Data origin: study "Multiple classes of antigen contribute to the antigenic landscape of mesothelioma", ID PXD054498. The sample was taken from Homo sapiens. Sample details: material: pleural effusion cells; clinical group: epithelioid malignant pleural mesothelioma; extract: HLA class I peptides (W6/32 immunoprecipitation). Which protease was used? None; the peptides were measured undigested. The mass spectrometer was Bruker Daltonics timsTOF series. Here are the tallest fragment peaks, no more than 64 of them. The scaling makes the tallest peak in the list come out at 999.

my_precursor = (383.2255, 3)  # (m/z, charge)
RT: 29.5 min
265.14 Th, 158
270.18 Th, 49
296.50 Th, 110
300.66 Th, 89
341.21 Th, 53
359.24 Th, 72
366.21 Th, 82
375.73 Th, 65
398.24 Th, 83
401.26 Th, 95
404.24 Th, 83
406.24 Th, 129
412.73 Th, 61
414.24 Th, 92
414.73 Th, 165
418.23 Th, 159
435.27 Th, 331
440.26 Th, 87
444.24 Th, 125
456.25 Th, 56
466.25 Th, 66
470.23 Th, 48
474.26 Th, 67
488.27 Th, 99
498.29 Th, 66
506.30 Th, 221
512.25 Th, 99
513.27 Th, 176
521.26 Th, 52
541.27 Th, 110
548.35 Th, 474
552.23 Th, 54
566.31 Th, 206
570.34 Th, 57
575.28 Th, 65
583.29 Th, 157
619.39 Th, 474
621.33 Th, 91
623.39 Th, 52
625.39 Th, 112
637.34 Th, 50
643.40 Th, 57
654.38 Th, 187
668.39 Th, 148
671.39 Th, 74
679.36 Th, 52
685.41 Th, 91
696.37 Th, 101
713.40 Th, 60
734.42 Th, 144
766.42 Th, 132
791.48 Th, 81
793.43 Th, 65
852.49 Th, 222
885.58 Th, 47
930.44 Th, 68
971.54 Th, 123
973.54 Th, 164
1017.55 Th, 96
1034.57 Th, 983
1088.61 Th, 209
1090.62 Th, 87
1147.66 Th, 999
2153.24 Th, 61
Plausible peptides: {"RRTDALRFL": "99%"}
Modifications: none; Elemental formula: C50H86N18O13; Mass error: -6.5 ppm; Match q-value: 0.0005; Species: Homo sapiens; Order not fixed by the main ion series: R7-L9
Matched peaks: 435.27 [y3 +RFL], 548.35 [y4 +L], 619.39 [y5 +A], 734.42 [y6 +D], 418.23 [y7(2+) +T], 265.14 [b4(2+)], 300.66 [b5(2+) +A], 713.40 [b6 +L], 973.54 [y8-H2O], 512.25 [b4-NH3], 583.29 [b5-NH3], 696.37 [b6-NH3], 852.49 [b7-NH3], 685.41 [a6], 1147.66 [precursor], 456.25 [internal DALR]